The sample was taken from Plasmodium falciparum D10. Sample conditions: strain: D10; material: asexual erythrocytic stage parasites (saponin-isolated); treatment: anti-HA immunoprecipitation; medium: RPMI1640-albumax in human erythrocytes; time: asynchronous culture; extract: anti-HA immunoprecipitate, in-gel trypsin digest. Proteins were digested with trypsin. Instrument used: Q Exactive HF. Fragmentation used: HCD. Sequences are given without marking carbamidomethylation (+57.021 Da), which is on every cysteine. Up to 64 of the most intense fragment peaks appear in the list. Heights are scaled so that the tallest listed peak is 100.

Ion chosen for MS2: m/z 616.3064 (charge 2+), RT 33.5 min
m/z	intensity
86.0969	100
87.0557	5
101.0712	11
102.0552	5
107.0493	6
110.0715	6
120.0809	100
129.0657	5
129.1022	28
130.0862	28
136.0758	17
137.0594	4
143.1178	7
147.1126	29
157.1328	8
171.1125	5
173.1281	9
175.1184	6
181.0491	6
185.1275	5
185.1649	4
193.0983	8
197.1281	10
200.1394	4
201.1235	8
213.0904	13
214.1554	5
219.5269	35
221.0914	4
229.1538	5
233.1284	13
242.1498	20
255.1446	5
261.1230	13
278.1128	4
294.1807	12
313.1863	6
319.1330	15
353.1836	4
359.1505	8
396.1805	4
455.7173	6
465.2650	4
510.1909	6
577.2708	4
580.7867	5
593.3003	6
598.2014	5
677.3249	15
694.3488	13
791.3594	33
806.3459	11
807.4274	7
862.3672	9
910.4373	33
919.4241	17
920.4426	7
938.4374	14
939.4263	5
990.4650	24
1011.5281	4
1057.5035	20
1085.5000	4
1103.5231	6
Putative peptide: AGLALNDNFFK with a sodium ion in place of a proton (+21.982 Da) (unlocalised)
Probability correct: 90%
Explained peaks:
immonium L/I 86.0969
immonium N 87.0557
a2 101.0712
immonium F 120.0809
b2 129.0657
y1-18 129.1022
y1-17 130.0862
int. GL-28 143.1178
y1 147.1126
int. LA-28 157.1328
int. GL 171.1125
int. LA 185.1275
a3 214.1554
b3 242.1498
y2 294.1807
b4 313.1863
y10(2+) 580.7867
b7 677.3249
b8 791.3594
y6 806.3459
a9 910.4373
y7 919.4241
b9 938.4374
y8 990.4650
a10 1057.5035
b10 1085.5000